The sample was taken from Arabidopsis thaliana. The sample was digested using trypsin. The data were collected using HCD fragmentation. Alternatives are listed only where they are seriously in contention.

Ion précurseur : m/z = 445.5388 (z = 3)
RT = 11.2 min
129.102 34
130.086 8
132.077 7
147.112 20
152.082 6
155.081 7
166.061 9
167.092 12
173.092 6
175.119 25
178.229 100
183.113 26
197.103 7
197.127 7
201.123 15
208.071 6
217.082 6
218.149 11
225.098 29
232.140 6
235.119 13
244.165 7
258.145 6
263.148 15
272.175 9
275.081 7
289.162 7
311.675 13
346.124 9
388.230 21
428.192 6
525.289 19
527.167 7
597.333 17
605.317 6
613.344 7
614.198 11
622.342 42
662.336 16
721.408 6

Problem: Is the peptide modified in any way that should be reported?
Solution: Yes, it bears carbamidomethylation on C4.

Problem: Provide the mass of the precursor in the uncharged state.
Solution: 1333.595 Da, calculated as (m/z − 1.00728) × 3.

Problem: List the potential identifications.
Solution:
#1 SHNC[Carbamidomethyl]DVPHVNR [99%]

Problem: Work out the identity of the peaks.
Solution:
175.119 y1
197.103 a2
225.098 b2
263.148 y4²⁺
289.162 y2
311.675 y5²⁺
388.230 y3
525.289 y4
527.167 internal HNC[Carbamidomethyl]D
605.317 y5-NH3
614.198 b5
622.342 y5
721.408 y6